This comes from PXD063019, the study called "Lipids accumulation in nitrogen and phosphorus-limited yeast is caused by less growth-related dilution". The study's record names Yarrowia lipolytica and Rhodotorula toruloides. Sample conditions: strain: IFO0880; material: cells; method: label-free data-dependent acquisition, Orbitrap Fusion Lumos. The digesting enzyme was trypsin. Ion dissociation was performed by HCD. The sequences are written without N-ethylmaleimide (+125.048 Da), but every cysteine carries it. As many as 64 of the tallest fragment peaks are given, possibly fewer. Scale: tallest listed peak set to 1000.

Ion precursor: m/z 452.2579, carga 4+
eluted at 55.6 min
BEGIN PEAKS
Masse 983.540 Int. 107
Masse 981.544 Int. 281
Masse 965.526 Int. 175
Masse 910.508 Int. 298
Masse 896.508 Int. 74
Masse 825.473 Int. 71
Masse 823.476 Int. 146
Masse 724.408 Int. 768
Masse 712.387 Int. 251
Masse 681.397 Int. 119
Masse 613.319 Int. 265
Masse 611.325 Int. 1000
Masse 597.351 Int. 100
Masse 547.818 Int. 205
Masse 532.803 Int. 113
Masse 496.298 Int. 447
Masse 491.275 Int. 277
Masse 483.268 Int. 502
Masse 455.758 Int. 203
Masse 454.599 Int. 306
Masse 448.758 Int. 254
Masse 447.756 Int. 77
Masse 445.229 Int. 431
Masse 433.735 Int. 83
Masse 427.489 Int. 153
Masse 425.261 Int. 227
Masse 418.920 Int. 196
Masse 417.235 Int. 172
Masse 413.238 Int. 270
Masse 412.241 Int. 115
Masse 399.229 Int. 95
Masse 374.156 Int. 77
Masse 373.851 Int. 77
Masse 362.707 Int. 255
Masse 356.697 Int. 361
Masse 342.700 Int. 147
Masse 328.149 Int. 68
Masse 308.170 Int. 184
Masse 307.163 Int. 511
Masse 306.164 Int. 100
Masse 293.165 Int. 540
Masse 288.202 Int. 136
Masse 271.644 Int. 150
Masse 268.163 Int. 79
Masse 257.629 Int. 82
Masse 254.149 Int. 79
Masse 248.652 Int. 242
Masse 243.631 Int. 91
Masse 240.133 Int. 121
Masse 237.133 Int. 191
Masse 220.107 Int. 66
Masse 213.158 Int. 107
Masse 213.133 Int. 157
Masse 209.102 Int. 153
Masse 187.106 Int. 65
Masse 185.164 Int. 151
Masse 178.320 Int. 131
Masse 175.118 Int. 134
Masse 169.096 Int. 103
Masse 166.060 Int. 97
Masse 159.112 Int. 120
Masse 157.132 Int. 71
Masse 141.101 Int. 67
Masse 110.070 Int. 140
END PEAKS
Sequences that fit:
  VHAHPAVLASVLDAHLR, very high, 99%
Mods: none
Bonds covered: 16 of 16
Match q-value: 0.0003
Measured neutral mass: 1805.002 Da
Order taken from the database: none
Fragment matches: 110.070 = imm. H | 141.101 = int PA-CO | 159.112 = int SV-CO | 169.096 = int PA | 175.118 = y1+ | 185.164 = int VL-CO | 187.106 = int SV | 209.102 = int HA | 213.133 = y3++ | 213.158 = int VL | 237.133 = b2+ | 248.652 = y4++ | 268.163 = int PAV | 271.644 = b5++ | 288.202 = y2+ | 306.164 = y5++ | 307.163 = b6++ | 308.170 = b3+ | 356.697 = b7++ | 362.707 = y6++ | 412.241 = y7++ | 413.238 = b8++ | 417.235 = a4+ | 425.261 = y3+ | 427.489 = y16++++ | 445.229 = b4+ | 447.756 = precursor-H2O++++ | 448.758 = b9++ | 454.599 = y13+++ | 455.758 = y8++ | 483.268 = b10-H2O++ | 491.275 = y9++ | 496.298 = y4+ | 532.803 = b11-H2O++ | 547.818 = y10++ | 597.351 = y11++ | 611.325 = y5+ | 613.319 = b6+ | 681.397 = y13++ | 712.387 = b7+ | 724.408 = y6+ | 823.476 = y7+ | 825.473 = b8+ | 896.508 = b9+ | 910.508 = y8+ | 965.526 = b10-H2O+ | 981.544 = y9+ | 983.540 = b10+